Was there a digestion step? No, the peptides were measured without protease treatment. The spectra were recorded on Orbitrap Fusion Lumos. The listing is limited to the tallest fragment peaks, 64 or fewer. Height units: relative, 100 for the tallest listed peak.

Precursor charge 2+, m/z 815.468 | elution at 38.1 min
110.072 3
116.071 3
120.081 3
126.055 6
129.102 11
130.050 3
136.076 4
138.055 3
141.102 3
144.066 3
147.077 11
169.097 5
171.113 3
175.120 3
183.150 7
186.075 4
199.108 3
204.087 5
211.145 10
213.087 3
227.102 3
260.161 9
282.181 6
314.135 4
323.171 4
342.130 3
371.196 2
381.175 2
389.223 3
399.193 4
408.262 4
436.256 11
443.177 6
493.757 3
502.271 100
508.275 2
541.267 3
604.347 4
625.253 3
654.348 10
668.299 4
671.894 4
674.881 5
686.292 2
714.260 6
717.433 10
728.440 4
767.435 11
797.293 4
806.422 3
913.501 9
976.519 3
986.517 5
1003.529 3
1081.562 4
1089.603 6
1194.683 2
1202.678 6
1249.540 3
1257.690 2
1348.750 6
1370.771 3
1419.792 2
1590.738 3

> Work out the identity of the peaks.
130.05 = y1-NH3; 147.08 = y1; 183.15 = a2; 211.15 = b2; 260.16 = y2; 282.18 = b3; 323.17 = internal-PAPG; 408.26 = a5; 436.26 = b5; 541.27 = internal-PKEDA; 604.35 = b7; 654.35 = internal-PKEDAL; 674.88 = y13 2+; 717.43 = b8; 913.50 = y8; 1194.68 = y11; 1257.69 = b13; 1348.75 = y13; 1370.77 = b14; 1419.79 = y14

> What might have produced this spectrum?
LPAPGPALPKEDALLQ (confidence 99%)

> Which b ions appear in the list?
b2, b3, b5, b7, b8, b13 and b14.

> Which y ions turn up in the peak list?
y1, y2, y8, y11, y13 and y14.